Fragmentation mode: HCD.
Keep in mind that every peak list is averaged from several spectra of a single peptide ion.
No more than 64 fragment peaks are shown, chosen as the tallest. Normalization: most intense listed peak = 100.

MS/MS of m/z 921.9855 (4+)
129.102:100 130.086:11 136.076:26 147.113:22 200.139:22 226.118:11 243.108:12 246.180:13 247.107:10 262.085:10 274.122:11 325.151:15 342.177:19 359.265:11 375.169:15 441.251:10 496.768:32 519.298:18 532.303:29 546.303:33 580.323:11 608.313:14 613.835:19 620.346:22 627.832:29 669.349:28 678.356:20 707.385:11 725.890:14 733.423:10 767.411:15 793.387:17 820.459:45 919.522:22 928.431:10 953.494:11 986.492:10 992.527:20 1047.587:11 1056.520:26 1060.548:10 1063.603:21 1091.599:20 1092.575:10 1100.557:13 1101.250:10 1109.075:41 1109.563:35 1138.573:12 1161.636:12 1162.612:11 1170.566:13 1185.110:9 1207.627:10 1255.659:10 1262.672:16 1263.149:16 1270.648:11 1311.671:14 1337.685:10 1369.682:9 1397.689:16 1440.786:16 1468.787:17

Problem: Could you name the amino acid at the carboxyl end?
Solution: Residue: lysine (K).

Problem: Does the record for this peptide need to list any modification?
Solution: Yes, as follows: carbamidomethylation on C29.

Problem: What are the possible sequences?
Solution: {"AKGQPREPQVYTLPPSREEMTKNQVSLTC(+57.02)LVK": "99%"}

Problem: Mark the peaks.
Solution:
y1-H2O 129.10
y7 820.46
y19(2+) 1109.08
b29(3+) 1109.56
b10(2+) 546.30
b9(2+) 496.77
b11(2+) 627.83
b12-H2O(2+) 669.35
Imm-Y 136.08
y8 919.52
y5 620.35
y1 147.11
b2 200.14
a10 1063.60
b10 1091.60
b12(2+) 678.36
b9 992.53
internal-NQV 342.18
y4 519.30
b13 1468.79
b22(2+) 1262.67
a13 1440.79
b7 767.41
internal-LTC(+57.02) 375.17
b13-H2O(2+) 725.89
internal-PREPQ 608.31
y19-NH3(2+) 1100.56
y2 246.18
internal-NQ 243.11
y10 1161.64
internal-QP 226.12
y1-NH3 130.09
y30(3+) 1162.61
internal-C(+57.02)L 274.12
y3 359.27
internal-PREPQV 707.39
y9 1047.59
internal-TC(+57.02) 262.09
b12-H2O 1337.69
y18(2+) 1060.55
y21-NH3(2+) 1207.63
y6 733.42

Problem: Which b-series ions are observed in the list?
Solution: b2, b7, b9, b10, b11, b12, b13, b22 and b29.

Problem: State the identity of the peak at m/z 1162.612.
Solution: m/z 1162.612 represents y30(3+), namely the last 30 residues (GQPREPQVYTLPPSREEMTKNQVSLTCLVK), charge 3+.